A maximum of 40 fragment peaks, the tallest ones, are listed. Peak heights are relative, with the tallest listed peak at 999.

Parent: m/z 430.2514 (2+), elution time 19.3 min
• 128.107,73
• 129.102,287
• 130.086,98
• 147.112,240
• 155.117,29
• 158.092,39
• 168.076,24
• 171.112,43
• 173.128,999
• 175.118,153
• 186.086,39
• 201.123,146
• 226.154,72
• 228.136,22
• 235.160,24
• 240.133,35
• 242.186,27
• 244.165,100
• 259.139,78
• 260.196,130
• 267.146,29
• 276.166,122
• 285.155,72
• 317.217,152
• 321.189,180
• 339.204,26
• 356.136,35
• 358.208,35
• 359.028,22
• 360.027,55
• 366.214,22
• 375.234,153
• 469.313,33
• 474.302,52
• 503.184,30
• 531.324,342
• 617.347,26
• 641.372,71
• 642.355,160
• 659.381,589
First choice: TVQGVVTR 0.99
Mods: none; Formula: C36H66N12O12; Theoretical neutral mass: 858.4923 Da; Share of listed intensity explained: 67%; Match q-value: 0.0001; Organism: Mus musculus; Measured neutral mass: 858.488 Da; Order not shown by the fragments: T1-V2
Annotation: 175.118 y1 | 276.166 y2 | 375.234 y3 | 474.302 y4 | 531.324 y5 | 659.381 y6 | 201.123 b2 | 158.092 y1-NH3 | 259.139 y2-NH3 | 358.208 y3-NH3 | 641.372 y6-H2O | 642.355 y6-NH3 | 321.189 y6-H2O++ | 173.128 a2 | 186.086 internal QG | 228.136 internal VQ | 285.155 internal VQG

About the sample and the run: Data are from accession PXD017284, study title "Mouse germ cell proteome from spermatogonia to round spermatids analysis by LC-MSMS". Sample organism: Mus musculus. Sample conditions: material: male germ cells; fraction: fraction 3. Proteolysis: trypsin. Tandem mass spectra were obtained on Q Exactive HF by means of HCD fragmentation.